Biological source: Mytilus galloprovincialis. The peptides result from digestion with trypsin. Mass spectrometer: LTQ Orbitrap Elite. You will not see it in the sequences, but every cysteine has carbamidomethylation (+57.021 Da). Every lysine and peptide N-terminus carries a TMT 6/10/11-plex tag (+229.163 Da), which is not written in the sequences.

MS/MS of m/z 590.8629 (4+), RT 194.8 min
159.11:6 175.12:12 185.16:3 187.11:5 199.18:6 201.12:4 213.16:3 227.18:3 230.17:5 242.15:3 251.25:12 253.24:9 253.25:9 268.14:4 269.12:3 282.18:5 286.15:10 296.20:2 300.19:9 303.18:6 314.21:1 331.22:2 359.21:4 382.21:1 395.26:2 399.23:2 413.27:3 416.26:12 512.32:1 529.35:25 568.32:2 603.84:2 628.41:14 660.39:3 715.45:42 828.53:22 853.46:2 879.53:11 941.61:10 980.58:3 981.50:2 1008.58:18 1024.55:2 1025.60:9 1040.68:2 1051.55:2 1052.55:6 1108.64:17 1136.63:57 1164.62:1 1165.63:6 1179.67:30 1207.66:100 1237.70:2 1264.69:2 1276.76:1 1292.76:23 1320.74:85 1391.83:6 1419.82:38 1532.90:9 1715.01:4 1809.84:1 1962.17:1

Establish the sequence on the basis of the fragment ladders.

In neutral form, the 4+ precursor at m/z 590.8629 has a mass of 2359.422 Da.

Reading from the C-terminal end, the y series starts at water plus a proton (19.018):
y1 175.12: +156.10 = R
y2 303.18: +128.06 = Q
y3 416.26: +113.08 = L/I
y4 529.35: +113.09 = L/I
y5 628.41: +99.06 = V
y6 715.45: +87.04 = S
y7 828.53: +113.08 = L/I
y8 941.61: +113.08 = L/I
y9 1040.68: +99.07 = V
Going from the last y ion to the whole peptide (MH+): 1319.75 = a stretch of undetermined residues

Reading from the N-terminal end, the b series starts at a proton (1.007):
b1 359.21: +358.20 = E with the terminal +229.16
b3 879.53: +520.32 = a gap that could be K(+229.16) + Y
b4 1008.58: +129.05 = E
b5 1136.63: +128.05 = Q
b? 1419.82: +283.19 = a stretch of undetermined residues
b? 1532.90: +113.08 = L/I

Across the two ladders, b 1136.63 to the complement of y 1040.68: 184.13 = a gap that could be A + L/I

The steps fix E[520.32 Da]EQ[184.13 Da]VLLSVLLQR, where a mass stands for residues that they leave open. Any L could be I.

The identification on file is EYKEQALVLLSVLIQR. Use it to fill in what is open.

The gap of 520.32 is YK(tmt), calculated 520.321.
The gap of 184.13 is AL, calculated 184.121.
Peptide mass: 2359.424 Da (calculated).

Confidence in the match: 99%
What each peak is: 1136.63 b5 | 715.45 y6 | 1419.82 b8 | 529.35 y4 | 828.53 y7 | 1008.58 b4 | 1108.64 a5 | 628.41 y5 | 416.26 y3 | 175.12 y1 | 879.53 b3 | 286.15 y2-NH3 | 941.61 y8 | 1532.90 b9 | 300.19 int. LSV | 159.11 int. SV-CO | 199.18 int. LL-CO | 303.18 y2 | 1391.83 a8 | 187.11 int. SV | 230.17 tag ion | 282.18 int. LSV-H2O | 1715.01 b11-H2O | 359.21 b1 | 201.12 int. LS | 980.58 a4 | 242.15 int. IQ | 185.16 int. LV-CO | 227.18 int. LL | 413.27 int. VLLS | 213.16 int. LV | 399.23 y3-NH3 | 296.20 int. LLS-H2O | 331.22 a1 | 1040.68 y9 | 512.32 y4-NH3 | 314.21 int. LLS